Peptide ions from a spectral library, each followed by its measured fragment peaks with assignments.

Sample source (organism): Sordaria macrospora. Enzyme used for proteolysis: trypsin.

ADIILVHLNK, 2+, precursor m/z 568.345
84.081 31 Imm-K-NH3
86.097 999 Imm-L/I
110.071 59 Imm-H
129.102 76 y1-H2O
141.065 55
147.113 62 y1
159.076 65 a2
187.071 89 b2
199.180 171 int. II-CO
201.123 62 int. DI-CO
223.156 29 int. HL-CO
227.175 109 int. II
229.118 36 int. DI
237.133 53 int. VH
251.149 86 int. HL
261.155 87 y2
272.159 70 a3
300.155 450 b3
342.201 36 int. DII
350.218 212 int. LVH
367.235 36
374.240 107 y3
385.244 57 a4
413.239 140 b4
418.771 38 y7++
435.310 43
463.301 157 int. ILVH
493.285 28 y4-H2O
494.272 42 y4-NH3
511.297 293 y4
526.325 32 b5
576.383 71
577.344 45
610.367 319 y5
705.434 32
706.421 47 y6-NH3
723.449 609 y6
819.505 36 y7-NH3
836.534 368 y7
949.606 35
Confidence in the match: near certain

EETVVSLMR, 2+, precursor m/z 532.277
74.059 87 Imm-T
84.045 63 Imm-E-H2O
86.097 28 Imm-L/I
102.055 61 a1
136.076 46
155.118 38
158.092 22 y1-NH3
167.081 21
171.149 22
173.128 155 int. TV-CO
175.119 111 y1
195.077 59
201.123 73 int. TV
207.113 16
213.087 70
231.098 189 a2
241.081 116 b2-H2O
244.165 14
259.093 108 b2
289.132 48 y2-NH3
296.125 13
300.192 17 int. TVV
306.159 55 y2
314.135 21
324.119 92
342.129 223 b3-H2O
360.139 38 b3
395.192 257
402.216 18 y3-NH3
413.203 105
419.242 93 y3
423.188 86
441.198 98 b4-H2O
489.247 26 y4-NH3
506.277 672 y4
587.330 27 y5-H2O
588.320 24 y5-NH3
605.344 999 y5
704.413 247 y6
805.459 339 y7
Confidence in the match: near certain

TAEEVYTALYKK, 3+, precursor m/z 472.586
102.055 101 Imm-E
127.087 42
129.102 358 y1-H2O
130.086 72 y1-NH3
136.075 735 Imm-Y
145.097 999 a2
147.112 138 y1
155.081 66 b2-H2O
173.092 544 b2
201.087 188 int. AE
201.122 256
213.087 52
231.097 153 int. EE-CO
241.082 122 int. EE-H2O
259.092 280 int. EE
265.117 46 int. YT
275.207 168 y2
286.176 80 int. TAL
292.165 196 int. YK
302.134 58 b3
312.155 67
318.145 32
330.128 103 int. AEE
340.148 72 int. EEV-H2O
358.161 63 int. EEV
421.245 47 y3-NH3
431.174 118 b4
438.271 270 y3
443.753 60 y7++
449.238 71 int. YTAL
493.293 36 y8++
512.234 44 b5-H2O
530.244 55 b5
551.357 194 y4
622.392 390 y5
723.440 479 y6
868.485 77 y7-H2O
886.502 660 y7
985.570 220 y8
1114.604 73 y9
Confidence in the match: near certain

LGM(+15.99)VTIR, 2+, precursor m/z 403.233
56.049 159
70.066 151
72.082 137 Imm-V
74.061 111 Imm-T
84.081 63
86.097 999 Imm-L/I
110.072 34
120.048 37
120.081 46
124.039 29
129.102 79
130.087 33
136.076 60
143.118 72 a2
147.113 54
158.092 46 y1-NH3
159.113 32
171.113 137 b2
175.119 158 y1
185.166 32
188.039 27
204.135 77
205.065 47 int. GM(+15.99)
215.115 34
219.117 47
233.131 49
261.126 28
286.182 131
288.204 46 y2
314.692 101
318.147 88 b3
371.234 242 parent-CH4SO++
389.252 229 y3
488.320 320 y4
498.303 32
545.333 40
571.355 84 y5-CH4SO
628.378 244 y6-CH4SO
635.358 70 y5
692.378 230 y6
Confidence in the match: near certain